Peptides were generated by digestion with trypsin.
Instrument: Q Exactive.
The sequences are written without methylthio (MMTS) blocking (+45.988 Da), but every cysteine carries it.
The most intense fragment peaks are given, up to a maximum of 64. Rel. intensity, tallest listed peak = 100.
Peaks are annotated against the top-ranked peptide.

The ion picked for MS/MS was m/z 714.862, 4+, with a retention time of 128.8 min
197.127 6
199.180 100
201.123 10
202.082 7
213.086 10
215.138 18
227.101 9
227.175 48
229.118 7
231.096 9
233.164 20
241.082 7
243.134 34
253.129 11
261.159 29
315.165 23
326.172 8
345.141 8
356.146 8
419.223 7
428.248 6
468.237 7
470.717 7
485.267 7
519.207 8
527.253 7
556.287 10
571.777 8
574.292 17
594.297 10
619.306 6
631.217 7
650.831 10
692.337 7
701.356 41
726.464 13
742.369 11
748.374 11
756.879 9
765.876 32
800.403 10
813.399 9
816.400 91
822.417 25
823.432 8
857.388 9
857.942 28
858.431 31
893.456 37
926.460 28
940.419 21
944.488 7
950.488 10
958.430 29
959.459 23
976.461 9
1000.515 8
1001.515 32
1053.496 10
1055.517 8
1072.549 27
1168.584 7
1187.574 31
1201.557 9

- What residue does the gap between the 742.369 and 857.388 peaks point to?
  Subtraction gives 115.019, which matches the residue mass of aspartate (D) (115.027).

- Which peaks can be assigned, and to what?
  TL-H2O internal at 197.127 | a2 at 199.180 | y2-NH3 at 201.123 | SN internal at 202.082 | ET-H2O internal at 213.086 | TL internal at 215.138 | b2 at 227.175 | LD internal at 229.118 | ET internal at 231.096 | IE internal at 243.134 | y3-NH3 at 315.165 | QDT internal at 345.141 | y4 at 419.223 | b4 at 485.267 | y5 at 556.287 | y11²⁺ at 594.297 | y12²⁺ at 650.831 | y13²⁺ at 701.356 | b6 at 742.369 | y21³⁺ at 748.374 | y14-H2O²⁺ at 756.879 | y14²⁺ at 765.876 | b22³⁺ at 813.399 | y7 at 816.400 | y15²⁺ at 822.417 | b7 at 857.388 | y16²⁺ at 857.942 | y17²⁺ at 893.456 | b8-H2O at 940.419 | y8 at 944.488 | b8 at 958.430 | y19²⁺ at 1000.515 | y9 at 1001.515 | b9-H2O at 1053.496 | y10-NH3 at 1055.517 | y10 at 1072.549 | y11 at 1187.574

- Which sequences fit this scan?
  LIEEEQDTLAALETLDAGKPYHSNAK
Conf.: almost certain

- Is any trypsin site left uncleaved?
  No missed sites.